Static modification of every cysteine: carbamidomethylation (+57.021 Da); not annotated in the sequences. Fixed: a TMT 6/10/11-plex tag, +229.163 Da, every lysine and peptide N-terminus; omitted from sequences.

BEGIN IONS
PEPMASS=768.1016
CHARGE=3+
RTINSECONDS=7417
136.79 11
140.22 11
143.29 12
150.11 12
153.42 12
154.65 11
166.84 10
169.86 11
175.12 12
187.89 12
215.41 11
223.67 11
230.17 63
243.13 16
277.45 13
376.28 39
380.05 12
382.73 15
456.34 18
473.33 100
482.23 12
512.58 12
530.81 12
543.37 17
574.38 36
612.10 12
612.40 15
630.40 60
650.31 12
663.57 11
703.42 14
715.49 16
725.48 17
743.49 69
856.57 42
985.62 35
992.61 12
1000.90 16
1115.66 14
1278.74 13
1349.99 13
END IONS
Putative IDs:
1. LLSSILEEQLDEETPK (confidence 99%)
Modifications: only the fixed ones
Molecular formula: C96[13C]8H174N20[15N]2O35
Calculated mass: 2301.2721 Da
Error: +4.7 ppm
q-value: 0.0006
From protein: Sacsin (Sacs, Q9JLC8)
Location: 3975-3990
Taxon: Mus musculus
Observed mass: 2301.283 Da
Ion assignments: 230.17 -> intact tag, 243.13 -> internal-LE, 376.28 -> y1, 456.34 -> b2, 473.33 -> y2, 543.37 -> b3, 574.38 -> y3, 612.40 -> b4-H2O, 630.40 -> b4, 703.42 -> y4, 715.49 -> a5, 725.48 -> b5-H2O, 743.49 -> b5, 856.57 -> b6, 985.62 -> b7

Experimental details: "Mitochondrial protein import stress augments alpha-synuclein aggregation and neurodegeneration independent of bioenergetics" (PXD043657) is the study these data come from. The sample was sourced from Mus musculus. Sample conditions: material: spinal cord, Triton X-100 insoluble fraction; extract: 0.5% Triton X-100 insoluble fraction. Proteins were cut into peptides with trypsin. Mass spectrometer used: Orbitrap Fusion Lumos.